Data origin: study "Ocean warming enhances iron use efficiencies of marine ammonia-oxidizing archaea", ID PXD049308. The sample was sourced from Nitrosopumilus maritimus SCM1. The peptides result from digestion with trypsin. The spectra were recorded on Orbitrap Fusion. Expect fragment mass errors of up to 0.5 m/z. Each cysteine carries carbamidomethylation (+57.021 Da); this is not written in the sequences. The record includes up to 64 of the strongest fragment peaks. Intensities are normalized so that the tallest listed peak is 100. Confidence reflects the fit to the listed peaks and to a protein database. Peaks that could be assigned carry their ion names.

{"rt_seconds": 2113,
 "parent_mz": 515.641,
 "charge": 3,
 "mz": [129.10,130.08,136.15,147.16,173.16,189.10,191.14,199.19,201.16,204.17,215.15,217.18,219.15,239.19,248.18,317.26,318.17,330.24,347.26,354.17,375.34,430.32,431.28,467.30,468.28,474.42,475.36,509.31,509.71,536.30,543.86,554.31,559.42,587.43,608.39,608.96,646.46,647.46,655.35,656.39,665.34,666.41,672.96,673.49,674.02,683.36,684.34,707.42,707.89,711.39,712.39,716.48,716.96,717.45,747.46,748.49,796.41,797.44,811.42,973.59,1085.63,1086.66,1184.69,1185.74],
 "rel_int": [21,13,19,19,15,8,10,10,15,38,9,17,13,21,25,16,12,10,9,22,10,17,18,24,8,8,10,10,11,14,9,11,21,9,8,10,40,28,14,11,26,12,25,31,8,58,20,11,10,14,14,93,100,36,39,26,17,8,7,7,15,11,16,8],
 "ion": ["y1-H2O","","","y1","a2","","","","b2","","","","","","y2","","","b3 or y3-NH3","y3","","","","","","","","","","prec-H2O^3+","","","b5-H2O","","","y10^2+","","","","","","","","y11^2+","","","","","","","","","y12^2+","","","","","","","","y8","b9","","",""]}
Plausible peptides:
1. ISEELFRPILVTK, 0.99
Explained intensity: 23%; Backbone bonds with an ion: 8 of 12; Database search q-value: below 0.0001; From protein: DUF385 domain-containing protein (Nmar_0473, A9A183); Species: Nitrosopumilus maritimus; Order taken from the database: E4-L5, F6-I9